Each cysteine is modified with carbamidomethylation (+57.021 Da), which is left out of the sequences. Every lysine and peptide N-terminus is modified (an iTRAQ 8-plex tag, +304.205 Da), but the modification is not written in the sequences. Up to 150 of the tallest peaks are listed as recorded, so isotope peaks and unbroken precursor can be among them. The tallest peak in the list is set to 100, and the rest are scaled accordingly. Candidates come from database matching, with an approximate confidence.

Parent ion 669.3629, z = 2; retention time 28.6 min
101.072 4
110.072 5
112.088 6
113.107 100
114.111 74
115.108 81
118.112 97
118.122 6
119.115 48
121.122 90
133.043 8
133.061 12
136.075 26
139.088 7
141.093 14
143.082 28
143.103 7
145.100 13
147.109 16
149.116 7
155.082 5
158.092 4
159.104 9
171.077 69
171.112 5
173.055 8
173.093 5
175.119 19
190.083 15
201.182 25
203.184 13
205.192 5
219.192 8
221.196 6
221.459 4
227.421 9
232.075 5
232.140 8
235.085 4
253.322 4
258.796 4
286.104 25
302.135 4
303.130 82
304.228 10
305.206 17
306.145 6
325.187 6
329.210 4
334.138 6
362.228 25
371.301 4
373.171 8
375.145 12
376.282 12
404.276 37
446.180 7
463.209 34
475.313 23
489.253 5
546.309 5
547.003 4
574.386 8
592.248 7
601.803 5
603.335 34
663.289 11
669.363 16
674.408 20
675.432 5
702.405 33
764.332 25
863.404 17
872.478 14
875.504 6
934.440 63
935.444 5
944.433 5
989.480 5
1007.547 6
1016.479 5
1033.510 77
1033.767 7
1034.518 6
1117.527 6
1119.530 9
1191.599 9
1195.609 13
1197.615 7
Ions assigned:
- 175.119: y1
- 232.140: y2
- 463.209: y4
- 592.248: y5
- 663.289: y6
- 764.332: y7
- 863.404: y8
- 934.440: y9
- 404.276: b1
- 475.313: b2
- 574.386: b3
- 675.432: b4
- 875.504: b6
- 158.092: y1-NH3
- 375.145: y3-NH3
- 446.180: y4-NH3
- 376.282: a1
- 669.363: parent 2+
- 302.135: int TAE
- 373.171: int TAEA
- 112.088: R-NH3 immonium
- 133.043: C(cam) immonium
- 113.107: reporter ion
- 114.111: reporter ion
- 115.108: reporter ion
- 118.112: reporter ion
- 118.122: reporter ion
- 119.115: reporter ion
- 121.122: reporter ion
- 935.444: y9 iso1
ID: VAVTAEACGR
How sure: very high
Alternative assignments: none
Modified residues: only the fixed ones
Formula: C48[13C]7H96N17[15N]O18S
Monoisotopic mass: 1336.7076 Da
Mass error: +2.7 ppm
Source protein: TNF receptor-associated factor (TRAF2, A0A452DSK7)
Position in protein: 292-301
Precursor neutral mass: 1336.711 Da

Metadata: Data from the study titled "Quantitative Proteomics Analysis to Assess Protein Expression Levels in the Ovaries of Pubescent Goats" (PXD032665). Sample source (organism): Capra hircus. Sample details: strain: Anhui white goat; material: ovary; itraq mix: prepubertal and pubertal ovaries. The sample was digested using trypsin. For these measurements the instrument was Q Exactive HF.